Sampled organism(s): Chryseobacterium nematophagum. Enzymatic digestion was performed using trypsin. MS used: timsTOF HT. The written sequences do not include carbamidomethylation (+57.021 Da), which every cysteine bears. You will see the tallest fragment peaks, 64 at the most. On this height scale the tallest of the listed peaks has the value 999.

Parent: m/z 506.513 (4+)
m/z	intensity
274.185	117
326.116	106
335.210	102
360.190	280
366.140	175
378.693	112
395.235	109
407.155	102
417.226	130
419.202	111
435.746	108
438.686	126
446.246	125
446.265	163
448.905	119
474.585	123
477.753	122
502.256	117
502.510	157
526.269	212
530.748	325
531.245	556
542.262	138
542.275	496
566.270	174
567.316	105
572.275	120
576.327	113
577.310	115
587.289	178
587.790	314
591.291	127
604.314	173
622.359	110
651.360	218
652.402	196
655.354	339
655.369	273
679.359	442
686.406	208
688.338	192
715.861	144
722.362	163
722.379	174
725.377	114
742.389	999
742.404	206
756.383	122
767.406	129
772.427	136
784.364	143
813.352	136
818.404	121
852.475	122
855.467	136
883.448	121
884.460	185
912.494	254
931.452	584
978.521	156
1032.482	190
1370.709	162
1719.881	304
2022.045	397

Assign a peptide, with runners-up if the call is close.
FRDFLHDEIKFEGLEK
Confidence: high, 99%
Alternative assignments: none

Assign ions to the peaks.
446.265 [y4]; 722.379 [y6]; 604.314 [y10²⁺]; 448.905 [y11³⁺]; 1719.881 [y14]; 419.202 [b3]; 566.270 [b4]; 679.359 [b5]; 931.452 [b7]; 530.748 [b8²⁺]; 587.289 [b9²⁺]; 417.226 [y7-NH3²⁺]; 715.861 [b11-H2O²⁺]; 651.360 [a5]; 502.256 [precursor-NH3⁴⁺]; 502.510 [precursor-NH3⁴⁺ iso1]

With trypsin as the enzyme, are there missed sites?
2 missed, following R2 and K10.

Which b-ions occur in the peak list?
b3, b4, b5, b7, b8 and b9.

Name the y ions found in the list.
y4, y6, y10, y11 and y14.